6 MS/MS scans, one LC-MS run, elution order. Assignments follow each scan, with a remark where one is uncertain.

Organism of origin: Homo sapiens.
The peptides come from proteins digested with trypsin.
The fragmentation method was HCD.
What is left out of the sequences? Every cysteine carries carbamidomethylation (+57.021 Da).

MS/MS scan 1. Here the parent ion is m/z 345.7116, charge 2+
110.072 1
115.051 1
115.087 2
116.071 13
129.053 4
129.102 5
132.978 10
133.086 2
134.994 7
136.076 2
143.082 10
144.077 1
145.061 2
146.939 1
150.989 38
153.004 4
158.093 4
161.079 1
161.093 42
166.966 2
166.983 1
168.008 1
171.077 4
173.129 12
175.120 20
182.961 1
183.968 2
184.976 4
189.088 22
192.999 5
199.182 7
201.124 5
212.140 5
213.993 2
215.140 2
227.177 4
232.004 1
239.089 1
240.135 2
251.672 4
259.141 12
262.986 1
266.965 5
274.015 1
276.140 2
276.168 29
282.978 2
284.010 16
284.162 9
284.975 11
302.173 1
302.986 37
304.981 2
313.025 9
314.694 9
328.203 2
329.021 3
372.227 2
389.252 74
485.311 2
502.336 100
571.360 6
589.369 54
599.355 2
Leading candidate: TSLITR
Reliability: high, 98%
Elemental formula: C29H55N9O10; Error: +2.1 ppm
Peak labels:
175.120  y1
276.168  y2
389.252  y3
502.336  y4
251.672  y4^2+
589.369  y5
189.088  b2
302.173  b3
158.093  y1-NH3
259.141  y2-NH3
372.227  y3-NH3
485.311  y4-NH3
571.360  y5-H2O
171.077  b2-H2O
284.162  b3-H2O
161.093  a2
173.129  internal SL-CO
199.182  internal LI-CO
201.124  internal SL
215.140  internal IT
227.177  internal LI

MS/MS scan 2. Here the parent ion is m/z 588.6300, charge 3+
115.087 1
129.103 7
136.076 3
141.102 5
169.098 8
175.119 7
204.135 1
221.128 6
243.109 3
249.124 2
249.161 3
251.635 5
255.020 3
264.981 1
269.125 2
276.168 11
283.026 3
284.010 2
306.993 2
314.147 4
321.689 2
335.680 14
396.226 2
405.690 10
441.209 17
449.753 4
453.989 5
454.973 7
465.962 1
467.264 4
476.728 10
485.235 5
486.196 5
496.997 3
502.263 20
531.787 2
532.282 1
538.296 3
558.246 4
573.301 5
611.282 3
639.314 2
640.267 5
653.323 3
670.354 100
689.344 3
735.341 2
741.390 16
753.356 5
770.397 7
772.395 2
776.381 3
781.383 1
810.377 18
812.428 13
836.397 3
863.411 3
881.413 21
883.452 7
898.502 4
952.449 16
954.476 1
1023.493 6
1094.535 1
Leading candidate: AGGGAGDPGLGAAAAPAPETR
Reliability: high, 99%
Elemental formula: C73H118N24O27; Error: +4.7 ppm; Protein's organism: Homo sapiens
Peak labels:
175.119  y1
276.168  y2
502.263  y4
251.635  y4^2+
573.301  y5
670.354  y6
335.680  y6^2+
741.390  y7
812.428  y8
243.109  b4
314.147  b5
486.196  b7
640.267  b9
753.356  b10
810.377  b11
881.413  b12
952.449  b13
1023.493  b14
1094.535  b15
485.235  y4-NH3
653.323  y6-NH3
781.383  y18-NH3^2+
735.341  b10-H2O
863.411  b12-H2O
141.102  internal AP-CO
169.098  internal AP
396.226  internal PGLGA
467.264  internal PGLGAA

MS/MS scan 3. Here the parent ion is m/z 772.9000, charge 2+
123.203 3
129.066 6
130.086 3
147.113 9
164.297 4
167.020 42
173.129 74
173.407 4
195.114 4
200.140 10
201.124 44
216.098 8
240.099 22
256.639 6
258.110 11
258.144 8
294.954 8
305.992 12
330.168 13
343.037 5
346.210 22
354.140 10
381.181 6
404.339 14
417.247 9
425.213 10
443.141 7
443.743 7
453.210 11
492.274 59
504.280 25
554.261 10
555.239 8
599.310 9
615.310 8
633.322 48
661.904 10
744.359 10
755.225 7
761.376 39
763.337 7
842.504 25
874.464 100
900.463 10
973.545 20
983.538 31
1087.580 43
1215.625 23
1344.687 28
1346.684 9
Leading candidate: TVEQNVLQQ(deam)SAAQK
Reliability: high, 98%
Elemental formula: C64H109N19O25; Error: +0.8 ppm; Protein's organism: Homo sapiens
Peak labels:
147.113  y1
346.210  y3
417.247  y4
504.280  y5
633.322  y6
761.376  y7
874.464  y8
973.545  y9
1087.580  y10
1215.625  y11
1344.687  y12
201.124  b2
330.168  b3
130.086  y1-NH3
258.144  y2-NH3
615.310  y6-H2O
744.359  y7-NH3
599.310  y11-H2O^2+
554.261  b5-H2O
555.239  b5-NH3
173.129  a2
240.099  internal EQ-H2O
258.110  internal EQ

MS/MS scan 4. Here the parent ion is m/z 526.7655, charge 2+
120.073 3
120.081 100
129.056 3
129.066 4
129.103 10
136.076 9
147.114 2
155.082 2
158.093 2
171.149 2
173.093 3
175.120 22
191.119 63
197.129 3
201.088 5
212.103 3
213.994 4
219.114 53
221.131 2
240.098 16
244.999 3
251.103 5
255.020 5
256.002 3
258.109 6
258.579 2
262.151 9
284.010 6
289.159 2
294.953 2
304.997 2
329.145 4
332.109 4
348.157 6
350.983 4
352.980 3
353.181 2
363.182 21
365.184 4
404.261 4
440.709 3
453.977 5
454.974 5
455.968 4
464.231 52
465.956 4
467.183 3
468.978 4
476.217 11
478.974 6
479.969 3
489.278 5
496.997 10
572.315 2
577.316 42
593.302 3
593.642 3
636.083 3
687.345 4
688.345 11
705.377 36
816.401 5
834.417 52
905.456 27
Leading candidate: FAQ(deam)QITGMR
Reliability: high, 99%
Elemental formula: C45H73N13O14S; Error: +4.2 ppm; Protein's organism: Homo sapiens
Peak labels:
175.120  y1
363.182  y3
464.231  y4
577.316  y5
289.159  y5^2+
705.377  y6
834.417  y7
905.456  y8
219.114  b2
348.157  b3
476.217  b4
158.093  y1-NH3
688.345  y6-NH3
816.401  y7-H2O
191.119  a2
173.093  internal AQ(deam)-CO
201.088  internal AQ(deam)
258.109  internal Q(deam)Q
329.145  internal AQ(deam)Q
120.081  imm. F

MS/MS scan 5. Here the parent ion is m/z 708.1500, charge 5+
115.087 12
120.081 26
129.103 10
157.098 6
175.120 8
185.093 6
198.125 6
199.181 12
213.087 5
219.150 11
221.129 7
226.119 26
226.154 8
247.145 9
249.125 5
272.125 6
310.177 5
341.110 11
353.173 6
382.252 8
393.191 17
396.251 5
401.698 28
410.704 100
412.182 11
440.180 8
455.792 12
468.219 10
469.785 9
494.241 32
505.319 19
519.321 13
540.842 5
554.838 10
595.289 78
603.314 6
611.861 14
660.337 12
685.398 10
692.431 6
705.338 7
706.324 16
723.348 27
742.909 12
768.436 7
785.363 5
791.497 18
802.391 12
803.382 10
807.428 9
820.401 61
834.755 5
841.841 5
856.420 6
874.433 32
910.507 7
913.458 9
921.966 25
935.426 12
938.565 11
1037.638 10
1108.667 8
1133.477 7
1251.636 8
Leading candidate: FRKFLVFVANFDENDPKTFEGVDPQTTSMR picked at isotope +1
Reliability: medium, 70%
Could also be: FRKFLVFVANFDEN(deam)DPKTFEGVDPQTTSMR - very low, 20%
Protein's organism: Homo sapiens
Peak labels, taking the likeliest candidate:
175.120  y1
393.191  y3
494.241  y4
595.289  y5
723.348  y6
820.401  y7
410.704  y7^2+
935.426  y8
468.219  y8^2+
692.431  b5
791.497  b6
396.251  b6^2+
938.565  b7
469.785  b7^2+
1037.638  b8
519.321  b8^2+
1108.667  b9
554.838  b9^2+
611.861  b10^2+
685.398  b11^2+
742.909  b12^2+
807.428  b13^2+
921.966  b15^2+
1251.636  b21^2+
834.755  b21^3+
705.338  y6-H2O
706.324  y6-NH3
353.173  y6-H2O^2+
802.391  y7-H2O
803.382  y7-NH3
401.698  y7-H2O^2+
913.458  b15-NH3^2+
129.103  internal GV-CO
157.098  internal GV
185.093  internal DP-CO
198.125  internal PQ-CO
213.087  internal DP
219.150  internal VF-CO
221.129  internal TF-CO
226.119  internal PQ
226.154  internal PK
247.145  internal VF
249.125  internal TF
272.125  internal GVD
603.314  internal PKTFE
660.337  internal PKTFEG
120.081  imm. F

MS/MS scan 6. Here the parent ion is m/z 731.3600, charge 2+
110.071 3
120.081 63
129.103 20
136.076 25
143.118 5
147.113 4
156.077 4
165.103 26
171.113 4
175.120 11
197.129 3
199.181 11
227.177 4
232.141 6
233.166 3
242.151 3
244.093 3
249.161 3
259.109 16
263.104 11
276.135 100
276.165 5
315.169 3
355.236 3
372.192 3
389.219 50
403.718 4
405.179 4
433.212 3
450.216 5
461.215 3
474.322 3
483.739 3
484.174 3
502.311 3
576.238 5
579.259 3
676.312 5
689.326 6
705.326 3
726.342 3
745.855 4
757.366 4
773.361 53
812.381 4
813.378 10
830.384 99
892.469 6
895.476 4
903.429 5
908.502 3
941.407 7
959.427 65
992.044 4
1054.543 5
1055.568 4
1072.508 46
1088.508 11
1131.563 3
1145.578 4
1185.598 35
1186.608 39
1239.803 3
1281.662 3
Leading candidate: FQLLEGPPESMGR picked at isotope +1
Reliability: fairly high, 90%
Elemental formula: C64H101N17O20S; Protein's organism: Homo sapiens
Peak labels:
175.120  y1
232.141  y2
450.216  y4
579.259  y5
676.312  y6
773.361  y7
830.384  y8
959.427  y9
1072.508  y10
1185.598  y11
276.135  b2
389.219  b3
502.311  b4
812.381  y8-H2O
941.407  y9-H2O
259.109  b2-NH3
372.192  b3-NH3
199.181  internal LL-CO
227.177  internal LL
242.151  internal QL
355.236  internal QLL
120.081  imm. F
813.378  y8-H2O isotope
1186.608  y11 isotope